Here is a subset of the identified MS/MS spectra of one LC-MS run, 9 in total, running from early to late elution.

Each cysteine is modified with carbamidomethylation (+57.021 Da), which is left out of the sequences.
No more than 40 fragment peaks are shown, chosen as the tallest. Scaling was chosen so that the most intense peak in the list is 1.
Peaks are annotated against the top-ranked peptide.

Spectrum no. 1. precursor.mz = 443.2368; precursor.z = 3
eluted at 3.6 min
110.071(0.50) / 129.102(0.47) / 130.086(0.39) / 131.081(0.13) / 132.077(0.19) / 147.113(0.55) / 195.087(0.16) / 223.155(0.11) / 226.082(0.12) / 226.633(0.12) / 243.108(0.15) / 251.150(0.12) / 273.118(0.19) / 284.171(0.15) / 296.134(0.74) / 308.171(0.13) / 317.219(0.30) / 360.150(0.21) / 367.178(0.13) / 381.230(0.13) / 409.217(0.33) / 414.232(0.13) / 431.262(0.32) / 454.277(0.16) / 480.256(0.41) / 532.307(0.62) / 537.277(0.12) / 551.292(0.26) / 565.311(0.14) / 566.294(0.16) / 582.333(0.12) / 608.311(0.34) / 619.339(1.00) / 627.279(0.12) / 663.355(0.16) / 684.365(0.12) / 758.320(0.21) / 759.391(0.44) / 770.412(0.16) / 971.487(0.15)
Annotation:
y6: 619.339
b3: 296.134
y5: 532.307
y1: 147.113
imm(H): 110.071
y1-18: 129.102
y8-18: 759.391
b5: 480.256
y1-17: 130.086
b7: 608.311
b4: 409.217
y4: 431.262
y3: 317.219
b6: 551.292
internal-STNG: 360.150
internal-TNG: 273.118
internal-GH: 195.087
a2: 131.081
y4-17: 414.232
internal-GHI: 308.171
internal-HI: 251.150
internal-HI-28: 223.155
Possible sequences:
1. TGHIAAGTSTNGIK | firm
Mods: none | Mass error: -0.5 ppm | Share of listed intensity explained: 75%

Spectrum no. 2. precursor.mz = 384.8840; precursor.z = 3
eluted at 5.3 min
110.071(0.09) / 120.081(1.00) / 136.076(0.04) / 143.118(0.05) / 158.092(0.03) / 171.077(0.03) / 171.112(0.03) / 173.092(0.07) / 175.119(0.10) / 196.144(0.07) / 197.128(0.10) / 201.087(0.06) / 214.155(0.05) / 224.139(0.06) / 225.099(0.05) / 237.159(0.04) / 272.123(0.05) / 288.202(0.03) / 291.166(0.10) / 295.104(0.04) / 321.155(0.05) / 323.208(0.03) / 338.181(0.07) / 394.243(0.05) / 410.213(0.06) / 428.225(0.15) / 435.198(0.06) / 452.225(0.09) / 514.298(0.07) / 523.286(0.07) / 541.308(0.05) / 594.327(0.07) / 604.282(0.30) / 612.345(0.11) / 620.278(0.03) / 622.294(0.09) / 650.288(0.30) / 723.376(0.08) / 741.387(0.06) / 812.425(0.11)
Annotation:
y4: 428.225
y8: 812.425
y3: 291.166
imm(H): 110.071
y7-18: 723.376
b5-18: 523.286
internal-IHS: 338.181
b6-18: 594.327
b2-18: 224.139
y4-18: 410.213
y7: 741.387
internal-AEA: 272.123
a2: 214.155
b4-18: 394.243
b3-18: 323.208
Possible sequences:
1. QLVAEAIHSGK | firm
Mods: none | Mass error: +0.3 ppm | Share of listed intensity explained: 27%

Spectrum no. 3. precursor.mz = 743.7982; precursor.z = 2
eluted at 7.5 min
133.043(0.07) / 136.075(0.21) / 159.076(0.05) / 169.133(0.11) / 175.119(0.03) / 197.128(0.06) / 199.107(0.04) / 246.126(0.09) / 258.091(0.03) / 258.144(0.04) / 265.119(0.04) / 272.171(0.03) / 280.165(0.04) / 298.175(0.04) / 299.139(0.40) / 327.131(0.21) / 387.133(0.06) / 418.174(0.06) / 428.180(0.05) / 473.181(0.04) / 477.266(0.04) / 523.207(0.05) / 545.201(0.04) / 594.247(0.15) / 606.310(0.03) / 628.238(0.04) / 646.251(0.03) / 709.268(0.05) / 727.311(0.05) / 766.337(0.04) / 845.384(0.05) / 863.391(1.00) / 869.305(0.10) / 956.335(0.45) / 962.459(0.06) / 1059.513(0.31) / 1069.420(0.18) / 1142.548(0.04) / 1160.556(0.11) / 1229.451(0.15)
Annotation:
y8: 956.335
y9: 1069.420
y5: 594.247
y10: 1229.451
y7: 869.305
imm(C(cam)): 133.043
b4: 418.174
b2: 159.076
y4: 523.207
y6: 709.268
b3: 258.144
y1: 175.119
Possible sequences:
1. TGVCISCDAGMCR | firm
Mods: only the fixed ones | Mass error: -1.0 ppm | Share of listed intensity explained: 29%

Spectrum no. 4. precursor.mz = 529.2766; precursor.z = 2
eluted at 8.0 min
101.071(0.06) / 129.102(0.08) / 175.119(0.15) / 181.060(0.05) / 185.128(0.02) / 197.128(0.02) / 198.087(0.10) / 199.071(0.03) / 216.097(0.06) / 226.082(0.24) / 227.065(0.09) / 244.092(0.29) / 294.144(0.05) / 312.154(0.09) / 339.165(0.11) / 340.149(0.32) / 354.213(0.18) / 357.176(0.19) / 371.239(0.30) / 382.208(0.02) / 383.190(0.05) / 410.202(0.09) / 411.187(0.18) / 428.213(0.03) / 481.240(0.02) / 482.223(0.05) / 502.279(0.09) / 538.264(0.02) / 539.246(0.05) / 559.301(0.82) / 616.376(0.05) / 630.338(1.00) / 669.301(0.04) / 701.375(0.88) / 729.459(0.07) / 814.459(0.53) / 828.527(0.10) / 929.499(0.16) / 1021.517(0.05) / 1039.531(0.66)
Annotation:
y6: 630.338
y7: 701.375
y5: 559.301
y8: 814.459
b3-17: 340.149
y3: 371.239
b2: 244.092
b2-18: 226.082
b3: 357.176
b4-17: 411.187
y3-17: 354.213
y1: 175.119
b3-18: 339.165
b2-17: 227.065
b4-18: 410.202
y4: 502.279
a2: 216.097
a1: 101.071
b6-17: 539.246
b5-17: 482.223
b7-18: 669.301
b4: 428.213
b6-18: 538.264
b5-18: 481.240
internal-LA: 185.128
internal-PV: 197.128
Possible sequences:
1. QDLAAGMPVR | firm
Mods: none | Mass error: +0.0 ppm | Share of listed intensity explained: 79%

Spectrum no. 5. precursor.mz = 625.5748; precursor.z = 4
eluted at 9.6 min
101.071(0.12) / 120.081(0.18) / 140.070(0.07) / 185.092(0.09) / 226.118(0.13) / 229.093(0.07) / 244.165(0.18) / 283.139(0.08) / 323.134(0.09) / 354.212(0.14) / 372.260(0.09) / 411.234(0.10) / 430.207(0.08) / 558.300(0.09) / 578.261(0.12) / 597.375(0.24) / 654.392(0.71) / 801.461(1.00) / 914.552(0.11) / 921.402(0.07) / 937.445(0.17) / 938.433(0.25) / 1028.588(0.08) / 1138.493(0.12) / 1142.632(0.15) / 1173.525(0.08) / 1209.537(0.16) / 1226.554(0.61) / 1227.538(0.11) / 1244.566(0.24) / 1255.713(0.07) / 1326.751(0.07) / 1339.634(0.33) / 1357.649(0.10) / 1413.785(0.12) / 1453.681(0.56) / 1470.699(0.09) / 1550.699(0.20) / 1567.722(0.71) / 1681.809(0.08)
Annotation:
y7: 801.461
y6: 654.392
b14-18: 1567.722
b11-18: 1226.554
b13-18: 1453.681
b12-18: 1339.634
b8-17: 938.433
y5: 597.375
b11: 1244.566
imm(F): 120.081
y2: 244.165
b8-18: 937.445
y10: 1142.632
internal-PQK: 354.212
internal-PQ: 226.118
b10-18^2: 578.261
a1: 101.071
y13: 1413.785
y8: 914.552
b11-17: 1227.538
b12: 1357.649
internal-GPQK: 411.234
y3: 372.260
b15-17: 1681.809
b10: 1173.525
internal-FGPQ: 430.207
y9: 1028.588
internal-GPQ: 283.139
y12: 1326.751
internal-NN: 229.093
y11: 1255.713
Possible sequences:
1. QTQQRPTDMSALNNLFGPQKPK | firm
Mods: none | Mass error: +0.0 ppm | Share of listed intensity explained: 88%

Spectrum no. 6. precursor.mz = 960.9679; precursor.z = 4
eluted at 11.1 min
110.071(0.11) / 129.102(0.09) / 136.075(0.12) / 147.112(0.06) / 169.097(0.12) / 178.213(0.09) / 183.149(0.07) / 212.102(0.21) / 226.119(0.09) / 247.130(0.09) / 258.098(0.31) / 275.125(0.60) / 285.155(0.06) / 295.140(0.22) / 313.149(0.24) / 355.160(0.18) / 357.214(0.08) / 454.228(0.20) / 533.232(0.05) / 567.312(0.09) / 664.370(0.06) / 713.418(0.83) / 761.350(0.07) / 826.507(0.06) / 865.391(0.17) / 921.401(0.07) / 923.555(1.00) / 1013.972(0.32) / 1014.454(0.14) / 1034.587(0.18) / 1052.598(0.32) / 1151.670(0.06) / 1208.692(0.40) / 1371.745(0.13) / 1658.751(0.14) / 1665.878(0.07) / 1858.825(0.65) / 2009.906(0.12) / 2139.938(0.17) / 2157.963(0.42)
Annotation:
y8: 923.555
y6: 713.418
b18: 1858.825
b2: 275.125
b21: 2157.963
y11: 1208.692
b20^2: 1013.972
y9: 1052.598
internal-PNT: 313.149
internal-PNT-18: 295.140
internal-PN: 212.102
internal-PQEV: 454.228
internal-PQE: 355.160
y9-18: 1034.587
b21-18: 2139.938
b17^2: 865.391
b16: 1658.751
y12: 1371.745
b20-17: 2009.906
internal-PA: 169.097
imm(Y): 136.075
imm(H): 110.071
internal-PQEVL: 567.312
internal-PQ: 226.119
a2: 247.130
y1-18: 129.102
y6^2: 357.214
y15-18: 1665.878
b18-17^2: 921.401
y7: 826.507
y1: 147.112
internal-PLPQEV: 664.370
y10: 1151.670
internal-PNTYG: 533.232
Possible sequences:
1. HHPSNKEEEGLANGSAAEPAMPNTYGVEPLPQEVLK | good
Mods: none | Mass error: +0.0 ppm | Share of listed intensity explained: 91%

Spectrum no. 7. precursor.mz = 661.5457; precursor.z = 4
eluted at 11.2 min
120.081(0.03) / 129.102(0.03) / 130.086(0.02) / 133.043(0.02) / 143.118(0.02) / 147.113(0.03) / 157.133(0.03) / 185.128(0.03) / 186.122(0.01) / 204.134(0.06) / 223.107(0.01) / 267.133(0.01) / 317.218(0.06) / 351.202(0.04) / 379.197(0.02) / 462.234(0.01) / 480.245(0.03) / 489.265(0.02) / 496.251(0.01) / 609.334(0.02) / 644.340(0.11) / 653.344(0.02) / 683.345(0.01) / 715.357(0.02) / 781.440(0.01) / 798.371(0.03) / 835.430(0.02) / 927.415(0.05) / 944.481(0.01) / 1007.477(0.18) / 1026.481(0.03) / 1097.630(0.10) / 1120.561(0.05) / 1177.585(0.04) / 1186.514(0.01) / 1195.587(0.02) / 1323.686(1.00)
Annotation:
y8: 927.415
a2: 157.133
y1: 147.113
b2: 185.128
y1-18: 129.102
y9: 1026.481
imm(F): 120.081
y7: 798.371
imm(C(cam)): 133.043
y1-17: 130.086
y10: 1186.514
y6: 683.345
Possible sequences:
1. LALEEENHMGWFCVEDDGNHIK | good
Mods: only the fixed ones | Mass error: +0.3 ppm | Share of listed intensity explained: 14%

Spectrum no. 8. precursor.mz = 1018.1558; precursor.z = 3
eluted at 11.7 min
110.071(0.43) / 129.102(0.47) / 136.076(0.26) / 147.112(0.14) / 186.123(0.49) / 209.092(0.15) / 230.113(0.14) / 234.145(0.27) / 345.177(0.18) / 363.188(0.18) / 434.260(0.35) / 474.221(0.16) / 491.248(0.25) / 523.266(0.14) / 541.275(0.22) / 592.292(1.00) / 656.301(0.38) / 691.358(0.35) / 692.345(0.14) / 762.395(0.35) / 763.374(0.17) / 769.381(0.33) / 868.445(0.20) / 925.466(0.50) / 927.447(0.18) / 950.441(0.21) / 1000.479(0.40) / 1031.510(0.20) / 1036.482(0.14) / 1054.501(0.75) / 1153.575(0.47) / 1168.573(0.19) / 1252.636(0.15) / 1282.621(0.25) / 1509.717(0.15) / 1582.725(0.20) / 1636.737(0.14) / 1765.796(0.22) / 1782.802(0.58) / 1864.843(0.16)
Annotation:
y5: 592.292
y9: 1054.501
b16-18: 1782.802
y8: 925.466
internal-GK: 186.123
y1-18: 129.102
y10: 1153.575
imm(H): 110.071
b6-18: 656.301
y7: 762.395
y6: 691.358
b7-18: 769.381
y2: 234.145
imm(Y): 136.076
y4: 491.248
b11-18: 1282.621
b5-18: 541.275
b17^2: 950.441
b14-18: 1582.725
b9-18: 1031.510
b8-18: 868.445
b10-18: 1168.573
y3: 363.188
y3-18: 345.177
y4-17: 474.221
b2-18: 209.092
y11: 1252.636
y14: 1509.717
y9-18: 1036.482
y1: 147.112
internal-TQ: 230.113
Possible sequences:
1. EPGKFDLVYHNENGAEVVEYAVTQESK | good
Mods: none | Mass error: -0.2 ppm | Share of listed intensity explained: 84%

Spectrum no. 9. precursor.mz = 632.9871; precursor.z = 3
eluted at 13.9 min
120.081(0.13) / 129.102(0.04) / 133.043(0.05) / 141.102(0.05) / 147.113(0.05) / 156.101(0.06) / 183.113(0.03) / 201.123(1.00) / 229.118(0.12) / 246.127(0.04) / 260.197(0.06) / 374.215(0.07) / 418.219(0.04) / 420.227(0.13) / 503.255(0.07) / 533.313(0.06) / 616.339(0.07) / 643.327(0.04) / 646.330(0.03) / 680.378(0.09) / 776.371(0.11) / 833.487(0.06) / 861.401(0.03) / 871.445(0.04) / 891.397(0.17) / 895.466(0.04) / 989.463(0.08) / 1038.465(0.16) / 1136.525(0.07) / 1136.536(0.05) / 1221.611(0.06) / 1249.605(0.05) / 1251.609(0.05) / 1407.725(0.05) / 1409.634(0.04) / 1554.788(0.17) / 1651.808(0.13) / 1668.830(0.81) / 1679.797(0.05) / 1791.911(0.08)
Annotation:
a2: 201.123
y13: 1668.830
y12: 1554.788
y13-17: 1651.808
y3: 420.227
imm(F): 120.081
b2: 229.118
y5: 680.378
y4: 533.313
y2: 260.197
y11: 1407.725
y1: 147.113
y10: 1251.609
imm(C(cam)): 133.043
y7: 895.466
b7: 871.445
internal-NFR: 418.219
y1-18: 129.102
b5: 646.330
Possible sequences:
1. DINFRPQMSQFLCLK | firm
Mods: only the fixed ones | Mass error: +0.5 ppm | Share of listed intensity explained: 69%

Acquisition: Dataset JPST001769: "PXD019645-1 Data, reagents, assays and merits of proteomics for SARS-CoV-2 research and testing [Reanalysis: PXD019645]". Digestion protease: trypsin. The mass spectrometer was Orbitrap Fusion Lumos.